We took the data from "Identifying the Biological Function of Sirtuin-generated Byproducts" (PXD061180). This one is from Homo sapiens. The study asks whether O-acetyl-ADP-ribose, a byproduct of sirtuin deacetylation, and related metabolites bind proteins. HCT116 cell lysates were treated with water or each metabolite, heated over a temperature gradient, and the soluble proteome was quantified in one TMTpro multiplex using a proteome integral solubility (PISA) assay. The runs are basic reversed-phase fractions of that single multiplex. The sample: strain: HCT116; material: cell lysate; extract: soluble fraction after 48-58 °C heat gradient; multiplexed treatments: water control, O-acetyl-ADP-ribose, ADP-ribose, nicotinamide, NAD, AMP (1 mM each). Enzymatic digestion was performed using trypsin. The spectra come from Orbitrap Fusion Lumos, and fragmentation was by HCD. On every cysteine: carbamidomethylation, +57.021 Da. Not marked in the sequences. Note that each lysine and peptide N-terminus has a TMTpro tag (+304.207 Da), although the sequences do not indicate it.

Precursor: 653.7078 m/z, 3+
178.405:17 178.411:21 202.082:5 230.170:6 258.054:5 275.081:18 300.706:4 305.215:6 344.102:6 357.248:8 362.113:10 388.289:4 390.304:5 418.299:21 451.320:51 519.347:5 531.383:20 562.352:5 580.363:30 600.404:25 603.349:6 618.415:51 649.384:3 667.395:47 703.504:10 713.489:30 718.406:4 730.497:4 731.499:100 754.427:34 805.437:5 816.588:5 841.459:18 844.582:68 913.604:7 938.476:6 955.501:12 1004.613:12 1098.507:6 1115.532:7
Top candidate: ILSLICNSSSEK
How sure: 99%
Chemical formula: C72[13C]14H149N17[15N]4O27S
Precursor error: +0.6 ppm
Intensity explained: 86%
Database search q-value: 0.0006
Species: Homo sapiens
Neutral mass: 1958.102 Da
Order not shown by the fragments: none
Annotated peaks: 202.082 = int. NS | 275.081 = int. CN | 305.215 = cleaved tag | 344.102 = int. CNS-H2O | 362.113 = int. CNS | 390.304 = a1 | 418.299 = b1 | 451.320 = y1 | 531.383 = b2 | 562.352 = y2-H2O | 580.363 = y2 | 600.404 = b3-H2O | 618.415 = b3 | 649.384 = y3-H2O | 667.395 = y3 | 703.504 = a4 | 713.489 = b4-H2O | 731.499 = b4 | 754.427 = y4 | 816.588 = a5 | 841.459 = y5 | 844.582 = b5 | 938.476 = y6-NH3 | 955.501 = y6 | 1004.613 = b6 | 1098.507 = y7-NH3 | 1115.532 = y7